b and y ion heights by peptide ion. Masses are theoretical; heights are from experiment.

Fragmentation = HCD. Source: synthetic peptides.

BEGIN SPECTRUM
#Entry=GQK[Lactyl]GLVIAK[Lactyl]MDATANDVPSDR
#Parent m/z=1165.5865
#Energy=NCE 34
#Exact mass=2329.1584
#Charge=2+
#Mass | height (%) | Annotation
175.119 | 75 | y1
186.087 | 10 | b2
386.203 | 32 | b3
474.231 | 100 | y4
573.299 | 67 | y5
655.377 | 13 | b6
873.406 | 17 | y8
974.454 | 17 | y9
1045.491 | 52 | y10
1078.531 | 25 | b20 2+
1160.518 | 18 | y11
1291.558 | 37 | y12
1491.674 | 39 | y13
1562.712 | 66 | y14
1675.796 | 57 | y15
1774.864 | 25 | y16
END SPECTRUM

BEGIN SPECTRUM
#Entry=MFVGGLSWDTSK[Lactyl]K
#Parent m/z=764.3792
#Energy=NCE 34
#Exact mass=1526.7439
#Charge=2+
#Mass | height (%) | Annotation
147.113 | 5 | y1
279.116 | 88 | b2
347.229 | 20 | y2
378.185 | 8 | b3
434.261 | 22 | y3
435.206 | 2 | b4
462.227 | 1 | y7 2+
492.228 | 1 | b5
518.769 | 1 | y8 2+
535.309 | 35 | y4
605.312 | 1 | b6
625.325 | 1 | y11 2+
650.336 | 30 | y5
691.326 | 1 | b12 2+
692.344 | 1 | b7
836.415 | 28 | y6
923.447 | 61 | y7
993.450 | 1 | b9
1036.531 | 13 | y8
1093.552 | 25 | y9
1150.574 | 100 | y10
1249.642 | 47 | y11
1396.711 | 5 | y12
END SPECTRUM

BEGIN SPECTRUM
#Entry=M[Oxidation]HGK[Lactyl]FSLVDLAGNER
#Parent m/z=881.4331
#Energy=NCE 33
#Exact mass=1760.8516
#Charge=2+
#Mass | height (%) | Annotation
175.119 | 19 | y1
285.102 | 48 | b2
342.123 | 17 | b3
475.226 | 12 | y4
542.239 | 18 | b4
546.263 | 14 | y5
659.347 | 44 | y6
689.308 | 8 | b5
774.374 | 30 | y7
807.915 | 27 | y14 2+
873.442 | 23 | y8
889.424 | 3 | b7
986.527 | 26 | y9
988.492 | 3 | b8
1073.559 | 55 | y10
1103.519 | 5 | b9
1220.627 | 68 | y11
1420.743 | 24 | y12
1477.765 | 100 | y13
1614.823 | 5 | y14
END SPECTRUM

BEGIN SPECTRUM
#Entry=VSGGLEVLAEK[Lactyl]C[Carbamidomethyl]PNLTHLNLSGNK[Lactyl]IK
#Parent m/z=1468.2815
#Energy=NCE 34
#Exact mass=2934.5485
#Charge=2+
#Mass | height (%) | Annotation
147.113 | 6 | y1
187.108 | 6 | b2
260.197 | 9 | y2
301.151 | 17 | b4
414.235 | 18 | b5
460.313 | 18 | y3
543.277 | 100 | b6
574.356 | 12 | y4
631.377 | 21 | y5
642.346 | 34 | b7
718.409 | 35 | y6
755.430 | 18 | b8
826.467 | 11 | b9
831.493 | 18 | y7
870.945 | 6 | b16 2+
945.536 | 31 | y8
955.509 | 10 | b10
1058.620 | 21 | y9
1195.679 | 34 | y10
1296.727 | 24 | y11
1409.811 | 10 | y12
1526.752 | 25 | b14
1620.907 | 48 | y14
END SPECTRUM

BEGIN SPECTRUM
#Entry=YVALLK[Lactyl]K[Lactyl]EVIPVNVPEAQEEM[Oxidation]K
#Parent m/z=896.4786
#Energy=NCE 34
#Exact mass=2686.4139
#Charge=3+
#Mass | height (%) | Annotation
147.113 | 20 | y1
212.099 | 5 | y3 2+
263.139 | 15 | b2
294.148 | 6 | y2
334.176 | 19 | b3
423.191 | 6 | y3
447.260 | 15 | b4
489.216 | 24 | y8 2+
545.313 | 5 | b8 2+
552.233 | 13 | y4
560.344 | 12 | b5
751.329 | 15 | y6
760.460 | 12 | b6
880.372 | 6 | y7
960.576 | 11 | b7
977.424 | 100 | y8
1089.619 | 24 | b8
1188.688 | 18 | b9
1190.536 | 13 | y10
1301.771 | 6 | b10
1386.657 | 23 | y12
END SPECTRUM

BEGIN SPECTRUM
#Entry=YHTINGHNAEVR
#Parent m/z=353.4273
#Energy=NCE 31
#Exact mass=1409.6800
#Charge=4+
#Mass | height (%) | Annotation
137.597 | 2 | y2 2+
151.068 | 1 | b2 2+
175.119 | 46 | y1
237.637 | 1 | y4 2+
274.187 | 100 | y2
275.133 | 1 | b7 3+
294.659 | 1 | y5 2+
299.483 | 1 | y8 3+
301.130 | 95 | b2
313.147 | 3 | b8 3+
336.826 | 1 | b9 3+
363.188 | 47 | y6 2+
391.699 | 50 | y7 2+
402.177 | 63 | b3
403.230 | 22 | y3
412.196 | 7 | b7 2+
412.863 | 1 | b11 3+
416.546 | 4 | y11 3+
448.720 | 76 | y8 2+
469.217 | 14 | b8 2+
474.267 | 27 | y4
504.736 | 5 | b9 2+
515.261 | 5 | b4
555.786 | 1 | y10 2+
569.257 | 1 | b10 2+
588.310 | 66 | y5
629.304 | 1 | b5
686.326 | 1 | b6
725.369 | 3 | y6
782.390 | 1 | y7
823.385 | 1 | b7
896.433 | 1 | y8
END SPECTRUM

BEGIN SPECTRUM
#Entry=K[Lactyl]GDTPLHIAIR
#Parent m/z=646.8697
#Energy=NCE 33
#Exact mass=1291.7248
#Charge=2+
#Mass | height (%) | Annotation
175.119 | 100 | y1
258.145 | 17 | b2
286.140 | 14 | b5 2+
288.203 | 50 | y2
305.195 | 28 | y5 2+
359.240 | 15 | y3
472.324 | 55 | y4
609.383 | 35 | y5
819.520 | 40 | y7
END SPECTRUM

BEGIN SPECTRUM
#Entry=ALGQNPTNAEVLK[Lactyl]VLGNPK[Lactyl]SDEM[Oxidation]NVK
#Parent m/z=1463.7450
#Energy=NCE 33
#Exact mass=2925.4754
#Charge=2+
#Mass | height (%) | Annotation
147.113 | 6 | y1
185.128 | 11 | b2
370.208 | 6 | b4
484.251 | 22 | b5
507.260 | 16 | y4
636.302 | 19 | y5
838.361 | 34 | y7
867.432 | 22 | b9
996.474 | 12 | b10
1095.543 | 16 | b11
1135.530 | 100 | y9
1249.573 | 18 | y10
1306.594 | 58 | y11
1419.678 | 51 | y12
1518.747 | 37 | y13
1718.863 | 11 | y14
END SPECTRUM

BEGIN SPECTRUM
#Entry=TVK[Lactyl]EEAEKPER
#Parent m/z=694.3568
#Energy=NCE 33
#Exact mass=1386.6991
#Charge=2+
#Mass | height (%) | Annotation
175.119 | 31 | y1
201.123 | 17 | b2
304.162 | 4 | y2
330.166 | 22 | b5 2+
401.214 | 44 | y3
401.239 | 19 | b3
429.719 | 3 | y7 2+
494.241 | 3 | y8 2+
529.309 | 32 | y4
530.282 | 2 | b4
594.299 | 100 | y9 2+
643.833 | 13 | y10 2+
658.352 | 20 | y5
729.389 | 38 | y6
858.432 | 62 | y7
987.474 | 93 | y8
1187.590 | 99 | y9
1213.595 | 4 | b10
END SPECTRUM

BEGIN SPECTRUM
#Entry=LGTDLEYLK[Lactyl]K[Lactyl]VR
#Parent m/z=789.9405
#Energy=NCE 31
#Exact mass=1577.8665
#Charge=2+
#Mass | height (%) | Annotation
171.113 | 48 | b2
175.119 | 65 | y1
272.160 | 22 | b3
274.187 | 21 | y2
387.187 | 37 | b4
474.303 | 43 | y3
500.271 | 13 | b5
674.420 | 50 | y4
704.888 | 3 | y10 2+
787.504 | 53 | y5
792.377 | 7 | b7
950.567 | 100 | y6
1079.609 | 67 | y7
1192.694 | 25 | y8
1305.694 | 1 | b10
1307.721 | 21 | y9
1408.768 | 3 | y10
1465.790 | 12 | y11
END SPECTRUM

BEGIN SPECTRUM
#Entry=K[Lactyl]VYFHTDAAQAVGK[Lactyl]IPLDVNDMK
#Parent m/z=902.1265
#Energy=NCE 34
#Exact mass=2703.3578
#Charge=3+
#Mass | height (%) | Annotation
147.113 | 20 | y1
278.153 | 10 | y2
300.192 | 7 | b2
393.180 | 5 | y3
463.255 | 4 | b3
466.231 | 9 | y8 2+
482.232 | 4 | b7 2+
507.223 | 12 | y4
517.751 | 17 | b8 2+
553.269 | 17 | b9 2+
606.292 | 13 | y5
617.299 | 17 | b10 2+
652.817 | 10 | b11 2+
721.319 | 9 | y6
747.382 | 10 | b5
834.403 | 6 | y7
835.943 | 6 | y15 2+
931.455 | 100 | y8
963.457 | 6 | b7
1034.494 | 9 | b8
1044.539 | 13 | y9
1105.531 | 24 | b9
1233.590 | 14 | b10
1304.627 | 25 | b11
1403.695 | 11 | b12
1460.717 | 11 | b13
1670.878 | 7 | y15
END SPECTRUM

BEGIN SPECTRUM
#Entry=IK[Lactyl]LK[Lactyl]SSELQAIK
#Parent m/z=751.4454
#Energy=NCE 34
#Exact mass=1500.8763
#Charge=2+
#Mass | height (%) | Annotation
147.113 | 14 | y1
260.197 | 7 | y2
314.207 | 100 | b2
331.234 | 16 | y3
401.239 | 4 | b6 2+
427.292 | 24 | b3
459.293 | 11 | y4
465.761 | 1 | b7 2+
538.303 | 4 | y9 2+
572.377 | 12 | y5
594.845 | 3 | y10 2+
627.408 | 6 | b4
694.903 | 7 | y11 2+
701.419 | 7 | y6
714.440 | 1 | b5
788.451 | 19 | y7
875.483 | 66 | y8
930.514 | 8 | b7
1043.598 | 2 | b8
1075.599 | 63 | y9
1171.657 | 4 | b9
1188.683 | 93 | y10
1388.800 | 5 | y11
END SPECTRUM

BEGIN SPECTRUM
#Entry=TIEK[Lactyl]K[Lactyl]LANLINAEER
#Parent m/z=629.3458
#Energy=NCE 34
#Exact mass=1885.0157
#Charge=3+
#Mass | height (%) | Annotation
175.119 | 61 | y1
215.139 | 100 | b2
304.162 | 32 | y2
504.241 | 14 | y4
544.298 | 11 | b4
618.284 | 72 | y5
731.368 | 46 | y6
744.414 | 15 | b5
844.452 | 14 | y7
958.495 | 15 | y8
END SPECTRUM

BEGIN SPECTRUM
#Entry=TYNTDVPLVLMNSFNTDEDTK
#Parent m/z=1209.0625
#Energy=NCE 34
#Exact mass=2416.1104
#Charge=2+
#Mass | height (%) | Annotation
147.113 | 29 | y1
265.118 | 100 | b2
379.161 | 66 | b3
969.416 | 41 | y8
1170.491 | 51 | y10
1414.615 | 48 | y12
1723.821 | 99 | y15
END SPECTRUM